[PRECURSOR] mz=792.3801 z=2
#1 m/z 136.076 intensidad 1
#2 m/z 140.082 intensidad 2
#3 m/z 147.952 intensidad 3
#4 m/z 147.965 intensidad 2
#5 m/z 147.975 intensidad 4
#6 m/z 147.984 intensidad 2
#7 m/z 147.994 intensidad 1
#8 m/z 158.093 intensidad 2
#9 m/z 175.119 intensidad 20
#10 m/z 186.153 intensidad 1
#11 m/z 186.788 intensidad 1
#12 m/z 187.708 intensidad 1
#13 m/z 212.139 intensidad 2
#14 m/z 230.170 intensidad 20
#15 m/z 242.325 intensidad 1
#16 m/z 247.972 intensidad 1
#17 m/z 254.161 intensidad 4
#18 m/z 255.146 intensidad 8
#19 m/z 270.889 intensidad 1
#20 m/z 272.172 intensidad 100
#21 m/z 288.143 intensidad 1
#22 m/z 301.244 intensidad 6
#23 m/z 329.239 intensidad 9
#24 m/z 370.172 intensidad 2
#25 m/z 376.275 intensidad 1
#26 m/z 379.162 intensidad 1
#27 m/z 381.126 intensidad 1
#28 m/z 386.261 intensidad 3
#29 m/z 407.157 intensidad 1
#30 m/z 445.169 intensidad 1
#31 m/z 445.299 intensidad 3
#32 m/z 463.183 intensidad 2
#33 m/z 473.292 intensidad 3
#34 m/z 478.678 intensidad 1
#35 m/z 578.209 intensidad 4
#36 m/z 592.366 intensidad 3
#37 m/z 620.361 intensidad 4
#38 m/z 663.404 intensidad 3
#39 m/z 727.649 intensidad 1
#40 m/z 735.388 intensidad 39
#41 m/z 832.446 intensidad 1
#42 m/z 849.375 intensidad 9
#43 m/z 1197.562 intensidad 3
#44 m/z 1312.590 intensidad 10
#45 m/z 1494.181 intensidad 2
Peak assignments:
136.076 imm Y
158.093 y1-NH3
175.119 y1
230.170 cleaved tag
254.161 y2-H2O
255.146 y2-NH3
272.172 y2
301.244 a1
329.239 b1
370.172 y3-NH3
386.261 b2
407.157 int(GSFD)
445.299 a3
463.183 int(DPYS)
473.292 b3
578.209 int(PYSDD)
592.366 a4
620.361 b4
735.388 b5
832.446 b6
849.375 y7
1197.562 b9
1312.590 b10
Call: [+229.1629]-VGSFDPYSDDPR, firm
Calculated monoisotopic mass: 1582.7466 Da
Precursor mass error: -0.6 ppm

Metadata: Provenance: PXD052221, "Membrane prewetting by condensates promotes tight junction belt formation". Sample: Canis lupus familiaris. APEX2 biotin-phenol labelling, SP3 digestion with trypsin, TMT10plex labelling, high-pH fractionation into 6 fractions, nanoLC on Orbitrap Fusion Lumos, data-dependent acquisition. Experimental condition: strain: MDCK-II. Protease for the digest: trypsin. Mass spectrometer: Orbitrap Fusion Lumos.